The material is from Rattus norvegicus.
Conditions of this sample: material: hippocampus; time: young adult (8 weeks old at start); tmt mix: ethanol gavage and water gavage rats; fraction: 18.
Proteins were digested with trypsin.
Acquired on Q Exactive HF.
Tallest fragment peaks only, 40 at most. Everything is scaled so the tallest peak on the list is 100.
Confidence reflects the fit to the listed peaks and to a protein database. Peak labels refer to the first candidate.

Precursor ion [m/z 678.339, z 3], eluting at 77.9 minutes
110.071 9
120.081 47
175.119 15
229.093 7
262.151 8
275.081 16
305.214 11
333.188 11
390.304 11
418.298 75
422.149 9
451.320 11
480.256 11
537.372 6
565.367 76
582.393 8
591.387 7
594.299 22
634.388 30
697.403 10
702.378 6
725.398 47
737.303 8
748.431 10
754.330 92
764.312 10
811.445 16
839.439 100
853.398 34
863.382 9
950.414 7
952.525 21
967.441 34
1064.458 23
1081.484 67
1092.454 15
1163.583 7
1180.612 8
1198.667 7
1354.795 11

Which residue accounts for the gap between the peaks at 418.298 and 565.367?
Gap: 147.069 | Match: phenylalanine (F) | Residue mass: 147.068

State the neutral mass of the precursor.
First m/z − 1.00728, then × 3: 2031.995 Da.

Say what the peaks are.
y_1	175.119
y_2	262.151
y_3	333.188
y_4	480.256
y_5	594.299
y_6	754.330
y_7	853.398
y_8	967.441
y_9	1081.484
b_1	418.298
b_2	565.367
b_3	725.398
b_4	839.439
b_5	952.525
b_7	1180.612
y_6-NH3	737.303
y_8-NH3	950.414
y_9-NH3	1064.458
b_7-NH3	1163.583
a_1	390.304
a_2	537.372
a_3	697.403
a_4	811.445
internal NN	229.093
internal C[+57.0215]N	275.081
internal FC[+57.0215]N	422.149
immonium F	120.081
cleaved tag	305.214

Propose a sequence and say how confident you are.
[+304.2071]-LFC[+57.0215]NINNVC[+57.0215]NFASR (99%)

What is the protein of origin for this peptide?
Collagen type IV alpha 1 chain (Col4a1, F1MA59), residues 1503 to 1516.

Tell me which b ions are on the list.
b1, b2, b3, b4, b5 and b7.

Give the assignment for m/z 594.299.
m/z 594.299 represents y_5, namely the last 5 residues (NFASR), charge 1+.